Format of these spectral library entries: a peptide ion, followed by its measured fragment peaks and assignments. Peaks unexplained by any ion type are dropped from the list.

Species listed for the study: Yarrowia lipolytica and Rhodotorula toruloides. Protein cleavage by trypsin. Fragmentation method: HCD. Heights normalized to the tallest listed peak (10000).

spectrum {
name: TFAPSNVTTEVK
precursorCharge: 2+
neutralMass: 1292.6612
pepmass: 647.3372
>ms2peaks
(120.0807 | 278) <immonium F>
(141.1019 | 181) <internal AP-CO>
(147.1125 | 307) <y1>
(157.0968 | 136) <internal PS-CO>
(169.0970 | 161) <internal AP>
(185.0916 | 195) <internal PS>
(221.1283 | 6782) <a2>
(246.1810 | 447) <y2>
(249.1233 | 5708) <b2>
(299.1354 | 203) <internal PSN>
(302.1506 | 133) <b3-H2O>
(320.1605 | 1796) <b3>
(398.2042 | 275) <internal PSNV>
(476.2720 | 338) <y4>
(478.7570 | 188) <y9-H2O++>
(479.2478 | 168) <y9-NH3++>
(487.7621 | 6147) <y9++>
(514.2771 | 143) <y10-H2O++>
(523.2803 | 3308) <y10++>
(577.3196 | 960) <y5>
(638.3372 | 153) <precursor-H2O++>
(676.3889 | 391) <y6>
(790.4302 | 723) <y7>
(800.3872 | 220) <b8-H2O>
(877.4620 | 1743) <y8>
(956.5084 | 260) <y9-H2O>
(974.5140 | 10000) <y9>
(1027.5322 | 138) <y10-H2O>
(1045.5505 | 5386) <y10>
}
Match probability: 99%